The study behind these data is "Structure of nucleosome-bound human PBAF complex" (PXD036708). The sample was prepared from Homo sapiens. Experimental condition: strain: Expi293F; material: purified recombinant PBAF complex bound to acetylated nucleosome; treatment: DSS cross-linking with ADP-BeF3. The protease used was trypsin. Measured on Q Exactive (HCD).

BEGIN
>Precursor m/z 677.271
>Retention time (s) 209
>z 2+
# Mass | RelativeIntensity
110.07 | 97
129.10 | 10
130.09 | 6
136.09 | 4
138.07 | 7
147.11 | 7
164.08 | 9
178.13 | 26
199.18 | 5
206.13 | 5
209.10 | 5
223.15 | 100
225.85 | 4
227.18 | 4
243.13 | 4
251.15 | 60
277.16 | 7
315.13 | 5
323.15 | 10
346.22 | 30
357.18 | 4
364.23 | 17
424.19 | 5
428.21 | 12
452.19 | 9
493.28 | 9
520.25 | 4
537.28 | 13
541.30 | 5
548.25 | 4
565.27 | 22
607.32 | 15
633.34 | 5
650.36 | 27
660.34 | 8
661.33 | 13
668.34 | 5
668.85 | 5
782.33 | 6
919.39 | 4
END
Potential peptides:
- SSMEHSMNSSEK, 0.70
Observed mass: 1352.527 Da
What each peak is:
m/z 110.07: imm H
m/z 129.10: y1-H2O
m/z 130.09: y1-NH3
m/z 147.11: y1
m/z 782.33: y7
m/z 919.39: y8